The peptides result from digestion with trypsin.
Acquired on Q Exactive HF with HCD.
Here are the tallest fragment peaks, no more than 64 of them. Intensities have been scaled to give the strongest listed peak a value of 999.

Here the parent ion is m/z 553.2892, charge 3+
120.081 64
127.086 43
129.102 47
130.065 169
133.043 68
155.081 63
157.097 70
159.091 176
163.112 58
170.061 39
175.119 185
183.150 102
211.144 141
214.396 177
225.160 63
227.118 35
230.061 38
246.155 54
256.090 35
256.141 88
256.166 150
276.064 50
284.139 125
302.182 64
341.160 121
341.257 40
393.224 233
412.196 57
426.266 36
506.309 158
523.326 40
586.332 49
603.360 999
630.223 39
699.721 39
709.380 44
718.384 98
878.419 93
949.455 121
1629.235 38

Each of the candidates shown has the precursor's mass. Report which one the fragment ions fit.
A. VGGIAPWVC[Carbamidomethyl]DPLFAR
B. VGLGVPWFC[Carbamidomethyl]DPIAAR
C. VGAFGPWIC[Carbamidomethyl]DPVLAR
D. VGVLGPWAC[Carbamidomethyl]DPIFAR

Candidate D: VGVLGPWAC[Carbamidomethyl]DPIFAR.

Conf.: 99%
Fragment annotation: 603.36: y5+, 393.22: y3+, 175.12: y1+, 159.09: immonium W, 506.31: y4+, 256.17: b3+, 211.14: int PI, 284.14: int PW, 341.16: int GPW, 949.46: y8+, 183.15: int PI-CO, 718.38: y6+, 878.42: y7+, 157.10: b2+, 133.04: immonium C(cam), 302.18: y5++, 120.08: immonium F, 155.08: int GP, 412.20: int GPWA, 246.16: y2+, 276.06: int C[Carbamidomethyl]D, 586.33: y5-NH3+, 129.10: a2+, 127.09: int GP-CO, 523.33: b6+, 426.27: b5+